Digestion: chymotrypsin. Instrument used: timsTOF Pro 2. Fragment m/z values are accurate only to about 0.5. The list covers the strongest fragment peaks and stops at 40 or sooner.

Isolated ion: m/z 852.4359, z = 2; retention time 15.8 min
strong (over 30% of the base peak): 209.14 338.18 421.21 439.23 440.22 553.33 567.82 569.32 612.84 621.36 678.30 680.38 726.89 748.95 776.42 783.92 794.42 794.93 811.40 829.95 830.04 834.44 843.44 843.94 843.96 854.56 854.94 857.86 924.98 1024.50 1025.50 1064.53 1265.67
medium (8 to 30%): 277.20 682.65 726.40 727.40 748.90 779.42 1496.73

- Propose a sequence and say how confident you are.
  HAETIKNVRTATESF
Confidence: 0.99
Could also be: none

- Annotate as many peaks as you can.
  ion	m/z
b2	209.14
b3	338.18
b4-H2O	421.21
b4	439.23
b6	680.38
b13++	726.40
b7-H2O	776.42
y14++	783.92
b7	794.42
y7	811.40
prec-H2O++	843.44
y9	1024.50
y11	1265.67

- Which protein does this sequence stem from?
  Pyruvate kinase PKM (PKM, P14618), residues 84 to 98.

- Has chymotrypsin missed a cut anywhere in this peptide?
  Zero.